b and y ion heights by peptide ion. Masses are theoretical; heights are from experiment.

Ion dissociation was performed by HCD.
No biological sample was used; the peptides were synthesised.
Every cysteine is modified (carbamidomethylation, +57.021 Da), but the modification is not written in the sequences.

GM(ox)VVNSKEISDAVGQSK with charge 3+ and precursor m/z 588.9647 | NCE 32
147.113 29 y(1)
205.064 100 b(2)
234.145 28 y(2)
304.133 43 b(3)
362.203 5 y(3)
403.201 9 b(4)
419.225 66 y(4)
518.293 40 y(5)
581.309 14 y(11)++
624.825 16 y(12)++
673.835 7 b(13)++
681.847 40 y(13)++
704.357 31 y(7)
731.381 47 y(14)++
766.375 3 b(15)++
780.915 41 y(15)++
791.389 83 y(8)
861.413 21 b(8)
904.473 33 y(9)
1033.516 34 y(10)
1161.611 5 y(11)
1176.557 3 b(11)
1248.643 7 y(12)
1362.686 5 y(13)

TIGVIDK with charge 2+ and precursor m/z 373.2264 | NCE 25
147.113 6 y(1)
215.139 14 b(2)
262.140 17 y(2)
272.160 2 b(3)
322.703 2 y(6)++
375.224 13 y(3)
474.292 2 y(4)
531.314 100 y(5)
644.398 7 y(6)

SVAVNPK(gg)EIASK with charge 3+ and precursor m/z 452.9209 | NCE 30
147.113 11 y(1)
187.108 36 b(2)
234.145 16 y(2)
258.145 14 b(3)
305.182 17 y(3)
357.213 2 b(4)
395.227 2 y(6)++
418.266 11 y(4)
443.753 100 y(7)++
470.248 2 b(8)++
471.256 3 b(5)
500.775 45 y(8)++
547.309 23 y(5)
550.309 4 y(9)++
568.309 1 b(6)
585.828 9 y(10)++
635.362 2 y(11)++
789.446 7 y(6)
886.499 74 y(7)
1000.542 28 y(8)

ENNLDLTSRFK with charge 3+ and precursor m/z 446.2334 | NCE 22
244.093 3 b(2)
269.161 8 y(4)++
294.181 1 y(2)
319.685 18 y(5)++
376.227 38 y(6)++
433.740 100 y(7)++
490.282 36 y(8)++
537.314 5 y(4)
547.304 52 y(9)++
604.325 11 y(10)++
638.362 8 y(5)
751.446 2 y(6)
866.473 2 y(7)